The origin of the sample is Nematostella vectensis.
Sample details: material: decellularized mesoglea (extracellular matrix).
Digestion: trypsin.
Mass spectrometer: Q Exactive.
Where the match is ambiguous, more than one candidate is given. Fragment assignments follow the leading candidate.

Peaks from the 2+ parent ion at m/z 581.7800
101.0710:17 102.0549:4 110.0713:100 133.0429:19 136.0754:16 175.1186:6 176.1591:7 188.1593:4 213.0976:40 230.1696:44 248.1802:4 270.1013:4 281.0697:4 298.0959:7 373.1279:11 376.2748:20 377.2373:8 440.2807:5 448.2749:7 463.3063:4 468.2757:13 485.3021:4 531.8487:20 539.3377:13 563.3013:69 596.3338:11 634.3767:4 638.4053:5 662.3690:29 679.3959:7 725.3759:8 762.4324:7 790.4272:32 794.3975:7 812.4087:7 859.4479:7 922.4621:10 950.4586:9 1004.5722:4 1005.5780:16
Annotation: 213.0976 is y(2) | 373.1279 is y(3) | 377.2373 is b(1) | 448.2749 is b(2) | 563.3013 is b(3) | 662.3690 is b(4) | 790.4272 is b(5) | 950.4586 is b(6) | 634.3767 is a(4) | 762.4324 is a(5) | 922.4621 is a(6) | 270.1013 is int(C[Carbamidomethyl]H-CO) | 298.0959 is int(C[Carbamidomethyl]H) | 101.0710 is imm(Q) | 110.0713 is imm(H) | 133.0429 is imm(C(cam)) | 230.1696 is intact tag
Possible peptides:
  [TMT6plex]-FADVQC[Carbamidomethyl]HG (99%)
Modified residues: a TMT 6/10/11-plex tag on the N-terminus and carbamidomethylation on C6
Monoisotopic mass: 1161.5440 Da
Share of listed intensity explained: 68%
Cleavages seen: 6 of 7
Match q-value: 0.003
Source protein: Thyroglobulin type-1 domain-containing protein (NEMVEDRAFT_v1g113598, A7SCV6)
Position in protein: 86-93
Species: Nematostella vectensis
Termini: one end was not made by the enzyme